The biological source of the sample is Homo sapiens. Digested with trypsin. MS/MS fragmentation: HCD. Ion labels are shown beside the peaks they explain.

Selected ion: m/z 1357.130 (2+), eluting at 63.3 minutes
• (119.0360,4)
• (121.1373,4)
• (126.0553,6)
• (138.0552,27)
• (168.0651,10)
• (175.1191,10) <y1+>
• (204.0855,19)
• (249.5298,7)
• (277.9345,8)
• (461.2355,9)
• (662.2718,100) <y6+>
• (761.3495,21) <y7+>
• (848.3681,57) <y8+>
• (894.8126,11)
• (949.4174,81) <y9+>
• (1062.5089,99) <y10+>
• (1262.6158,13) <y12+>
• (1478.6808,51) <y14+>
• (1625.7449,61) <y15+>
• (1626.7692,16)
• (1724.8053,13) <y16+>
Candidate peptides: {"ITNN(deam)QTGQMVFSETVITSVGDEEGR": "30%", "ITN(deam)NQTGQMVFSETVITSVGDEEGR": "30%", "ITNNQ(deam)TGQMVFSETVITSVGDEEGR": "15%", "ITNNQTGQ(deam)MVFSETVITSVGDEEGR": "15%", "other": "10%"}
The peaks do not settle the modification site.
Protein: Dickkopf-related protein 3 (DKK3, Q9UBP4)
Precursor neutral mass: 2712.245 Da